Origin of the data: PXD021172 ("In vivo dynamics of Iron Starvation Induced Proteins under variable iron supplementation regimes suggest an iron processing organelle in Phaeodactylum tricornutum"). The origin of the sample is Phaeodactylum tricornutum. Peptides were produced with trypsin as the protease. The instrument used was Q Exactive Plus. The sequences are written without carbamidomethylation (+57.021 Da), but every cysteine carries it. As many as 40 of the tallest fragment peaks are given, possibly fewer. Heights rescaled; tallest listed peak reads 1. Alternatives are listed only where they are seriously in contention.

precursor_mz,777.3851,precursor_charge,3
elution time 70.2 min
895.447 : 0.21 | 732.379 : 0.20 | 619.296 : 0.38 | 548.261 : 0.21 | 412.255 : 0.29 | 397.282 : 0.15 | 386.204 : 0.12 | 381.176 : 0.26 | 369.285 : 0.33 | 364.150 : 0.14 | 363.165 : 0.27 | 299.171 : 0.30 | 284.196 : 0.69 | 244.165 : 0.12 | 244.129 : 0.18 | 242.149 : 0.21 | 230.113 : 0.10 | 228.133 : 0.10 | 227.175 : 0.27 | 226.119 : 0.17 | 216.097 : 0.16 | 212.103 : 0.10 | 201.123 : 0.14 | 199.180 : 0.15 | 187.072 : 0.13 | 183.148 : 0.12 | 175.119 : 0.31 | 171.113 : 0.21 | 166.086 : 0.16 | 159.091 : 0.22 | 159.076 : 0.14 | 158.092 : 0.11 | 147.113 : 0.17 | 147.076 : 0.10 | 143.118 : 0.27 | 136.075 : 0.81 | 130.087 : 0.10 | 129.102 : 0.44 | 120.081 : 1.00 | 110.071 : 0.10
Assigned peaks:
m/z 175.119: y(1)
m/z 548.261: y(5)
m/z 619.296: y(6)
m/z 732.379: y(7)
m/z 895.447: y(8)
m/z 230.113: b(3)
m/z 158.092: y(1)-NH3
m/z 212.103: b(3)-H2O
m/z 242.149: internal IAG
m/z 284.196: internal GIL
m/z 120.081: F immonium
m/z 136.075: Y immonium
Candidate: ATGILFPQLCNGYYIAGCGVR
Probability: 90%
Next best: nothing close
Formula: C104H160N28O29S2 | Backbone bonds with an ion: 6 of 20 | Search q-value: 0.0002 | Protein: Uncharacterized protein (PTTT1_LOCUS50149, A0A8J9XCI6) | Residues: 83-103